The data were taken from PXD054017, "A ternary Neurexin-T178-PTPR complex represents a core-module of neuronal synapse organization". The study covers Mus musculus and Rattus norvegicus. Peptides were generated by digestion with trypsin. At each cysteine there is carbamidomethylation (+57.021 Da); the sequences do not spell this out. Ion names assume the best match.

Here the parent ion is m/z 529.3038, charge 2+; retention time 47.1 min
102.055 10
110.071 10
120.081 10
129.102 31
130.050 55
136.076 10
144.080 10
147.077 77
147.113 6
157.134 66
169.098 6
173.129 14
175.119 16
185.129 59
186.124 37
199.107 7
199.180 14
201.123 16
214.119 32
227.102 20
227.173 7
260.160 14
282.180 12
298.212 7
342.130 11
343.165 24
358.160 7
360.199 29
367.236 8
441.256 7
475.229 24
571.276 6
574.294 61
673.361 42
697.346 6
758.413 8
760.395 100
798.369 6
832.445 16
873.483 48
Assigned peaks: {"175.119": "y1", "360.199": "y3", "475.229": "y4", "574.294": "y5", "673.361": "y6", "760.395": "y7", "873.483": "y8", "185.129": "b2", "298.212": "b3", "367.236": "b4-H2O", "157.134": "a2", "173.129": "LS-CO internal", "199.180": "LL-CO internal", "201.123": "LS internal", "227.173": "LL internal"}
Match: ALLSVVDNAR
Match confidence: firm, 99%
Monoisotopic mass: 1056.5928 Da
Mass error: +0.3 ppm
Bonds covered: 7 of 9
From protein: 5'-3' exonuclease PLD3 (Pld3, Q5FVH2)
Residues the ladder does not order: A1-L2, N8-A9